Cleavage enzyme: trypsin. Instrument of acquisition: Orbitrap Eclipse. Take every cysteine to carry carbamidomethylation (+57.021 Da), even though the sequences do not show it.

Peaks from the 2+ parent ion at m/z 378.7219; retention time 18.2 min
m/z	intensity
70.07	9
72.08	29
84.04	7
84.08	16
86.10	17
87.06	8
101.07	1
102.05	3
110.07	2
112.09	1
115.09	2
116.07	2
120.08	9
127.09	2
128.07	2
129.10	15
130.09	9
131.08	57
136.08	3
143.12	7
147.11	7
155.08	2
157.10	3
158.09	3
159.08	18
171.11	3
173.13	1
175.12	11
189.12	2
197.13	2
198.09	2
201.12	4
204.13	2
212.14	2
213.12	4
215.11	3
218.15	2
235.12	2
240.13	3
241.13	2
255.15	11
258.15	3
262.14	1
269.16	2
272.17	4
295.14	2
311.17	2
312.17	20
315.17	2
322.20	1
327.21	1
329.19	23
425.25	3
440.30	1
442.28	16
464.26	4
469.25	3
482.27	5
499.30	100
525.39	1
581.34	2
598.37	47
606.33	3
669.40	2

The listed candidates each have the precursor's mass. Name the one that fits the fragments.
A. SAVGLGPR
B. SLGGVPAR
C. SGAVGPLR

Candidate A, SAVGLGPR. Matched fragment ions of the b and y series: 10 for A, 7 for B and 4 for C.

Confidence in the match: 99%
Peak identities:
70.07  Imm-P
72.08  Imm-V
86.10  Imm-L/I
112.09  Imm-R-NH3
127.09  internal-GP-CO
129.10  internal-VG-CO
131.08  a2
143.12  internal-AV-CO
155.08  internal-GP
157.10  internal-VG
158.09  y1-NH3
159.08  b2
171.11  internal-AV
175.12  y1
240.13  b3-H2O
255.15  y2-NH3
258.15  b3
272.17  y2
312.17  y3-NH3
315.17  b4
329.19  y3
425.25  y4-NH3
442.28  y4
482.27  y5-NH3
499.30  y5
581.34  y6-NH3
598.37  y6
669.40  y7